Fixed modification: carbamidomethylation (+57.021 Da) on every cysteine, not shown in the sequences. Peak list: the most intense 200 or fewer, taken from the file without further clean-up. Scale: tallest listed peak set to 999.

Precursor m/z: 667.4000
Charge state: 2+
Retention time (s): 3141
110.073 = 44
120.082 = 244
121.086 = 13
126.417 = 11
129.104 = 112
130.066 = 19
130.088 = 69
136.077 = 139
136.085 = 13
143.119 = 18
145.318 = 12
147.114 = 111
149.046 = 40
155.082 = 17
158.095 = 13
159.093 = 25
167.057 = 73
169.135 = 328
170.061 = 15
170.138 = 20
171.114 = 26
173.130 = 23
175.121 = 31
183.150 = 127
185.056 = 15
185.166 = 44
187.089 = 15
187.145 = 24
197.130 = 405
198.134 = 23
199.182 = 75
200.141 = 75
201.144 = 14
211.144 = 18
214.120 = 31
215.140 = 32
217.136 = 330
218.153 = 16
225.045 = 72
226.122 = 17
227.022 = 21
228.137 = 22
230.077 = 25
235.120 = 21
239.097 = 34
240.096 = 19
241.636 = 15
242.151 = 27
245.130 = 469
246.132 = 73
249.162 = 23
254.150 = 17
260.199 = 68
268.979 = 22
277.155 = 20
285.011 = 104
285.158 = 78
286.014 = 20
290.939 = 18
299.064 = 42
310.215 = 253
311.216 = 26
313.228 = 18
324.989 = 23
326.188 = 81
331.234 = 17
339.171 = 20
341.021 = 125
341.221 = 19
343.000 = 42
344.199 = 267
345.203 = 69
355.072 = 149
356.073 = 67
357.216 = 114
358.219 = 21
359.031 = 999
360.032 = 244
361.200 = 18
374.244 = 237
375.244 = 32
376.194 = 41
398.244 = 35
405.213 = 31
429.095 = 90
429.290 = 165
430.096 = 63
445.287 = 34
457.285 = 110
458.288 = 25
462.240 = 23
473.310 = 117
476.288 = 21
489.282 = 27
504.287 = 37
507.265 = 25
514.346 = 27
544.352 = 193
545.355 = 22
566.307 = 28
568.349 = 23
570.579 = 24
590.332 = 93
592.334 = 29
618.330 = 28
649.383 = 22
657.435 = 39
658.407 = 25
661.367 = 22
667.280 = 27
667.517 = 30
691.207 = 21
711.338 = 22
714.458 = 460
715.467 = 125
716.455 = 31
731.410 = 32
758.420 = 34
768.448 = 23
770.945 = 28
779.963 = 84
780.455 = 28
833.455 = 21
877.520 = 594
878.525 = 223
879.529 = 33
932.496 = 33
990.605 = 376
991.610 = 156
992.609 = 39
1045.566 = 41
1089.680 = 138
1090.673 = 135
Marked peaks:
147.114  y1 +K
260.199  y2 +I
374.244  y3 +N
473.310  y4 +V
544.352  y5 +A
657.435  y6 +I
714.458  y7 +G
877.520  y8 +Y
990.605  y9 +I
1089.680  y10 +V
245.130  b2 +FP
344.199  b3 +V
457.285  b4 +I
129.104  y1-H2O
130.088  y1-NH3
357.216  y3-NH3
326.188  b3-H2O
217.136  a2
429.290  a4
143.119  int GI-CO
169.135  int PV-CO
171.114  int GI
197.130  int PV
200.141  int NI-CO
214.120  int VN
228.137  int NI
242.151  int GIA
249.162  int IY-CO
277.155  int IY
285.158  int AVN
310.215  int PVI
341.221  int GIAV
398.244  int IAVN
120.082  F immonium
136.077  Y immonium
121.086  F immonium isotope
170.138  int PV-CO isotope
198.134  int PV isotope
201.144  int NI-CO isotope
246.132  b2 isotope
311.216  int PVI isotope
345.203  b3 isotope
358.219  y3-NH3 isotope
375.244  y3 isotope
458.288  b4 isotope
545.355  y5 isotope
715.467  y7 isotope
878.525  y8 isotope
879.529  y8 2nd isotope
991.610  y9 isotope
992.609  y9 2nd isotope
Likeliest peptide: FPVIYGIAVNIK
Conf.: 99%
Mods: none
Elemental formula: C66H104N14O15
Matched intensity: 62%
Backbone bonds with an ion: 10 of 11
Protein match: Protein N-terminal asparagine amidohydrolase (NTAN1, Q96AB6)
Precursor neutral mass: 1332.785 Da
Residues the ladder does not order: F1-P2

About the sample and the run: The material is from Homo sapiens. Fragmentation: HCD.